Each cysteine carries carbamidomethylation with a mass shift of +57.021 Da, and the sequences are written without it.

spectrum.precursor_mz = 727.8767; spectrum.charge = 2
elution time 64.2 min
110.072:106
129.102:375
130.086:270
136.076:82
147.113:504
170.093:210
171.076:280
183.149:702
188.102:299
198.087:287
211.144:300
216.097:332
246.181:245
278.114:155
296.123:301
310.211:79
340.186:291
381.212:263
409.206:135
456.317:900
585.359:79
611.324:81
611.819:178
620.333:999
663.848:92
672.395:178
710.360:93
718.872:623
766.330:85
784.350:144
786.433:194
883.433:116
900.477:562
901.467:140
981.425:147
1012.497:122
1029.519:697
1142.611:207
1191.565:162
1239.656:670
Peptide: QSPIENNSEPLVK 0.99
Formula: C62H103N17O23; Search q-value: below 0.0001; Taxon: Homo sapiens; Neutral mass: 1453.739 Da
Fragment matches: 147.113 (y(1)+ +K); 246.181 (y(2)+ +V); 456.317 (y(4)+ +PL); 585.359 (y(5)+ +E); 672.395 (y(6)+ +S); 786.433 (y(7)+ +N); 900.477 (y(8)+ +N); 1029.519 (y(9)+ +E); 1142.611 (y(10)+ +I); 1239.656 (y(11)+ +P); 620.333 (y(11)++); 663.848 (y(12)++ +S); 216.097 (b(2)+ +QS); 129.102 (y(1)-H2O+); 130.086 (y(1)-NH3+); 1012.497 (y(9)-NH3+); 611.324 (y(11)-H2O++); 611.819 (y(11)-NH3++); 198.087 (b(2)-H2O+); 296.123 (b(3)-NH3+); 409.206 (b(4)-NH3+); 766.330 (b(7)-NH3+); 981.425 (b(9)-H2O+); 1191.565 (b(11)-H2O+); 188.102 (a(2)+); 718.872 (p-H2O++); 183.149 (int PI-CO); 211.144 (int PI); 310.211 (int PLV); 340.186 (int PIE)

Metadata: The sample was taken from Homo sapiens. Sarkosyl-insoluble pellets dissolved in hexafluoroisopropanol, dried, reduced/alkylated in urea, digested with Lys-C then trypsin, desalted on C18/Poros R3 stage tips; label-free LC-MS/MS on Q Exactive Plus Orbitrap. Recorded for this sample: material: brain; extract: sarkosyl-insoluble fraction; clinical group: Parkinson's disease; method: label-free LC-MS/MS, Q Exactive Plus. Digestion of the proteins employed trypsin. Fragmentation mode: HCD.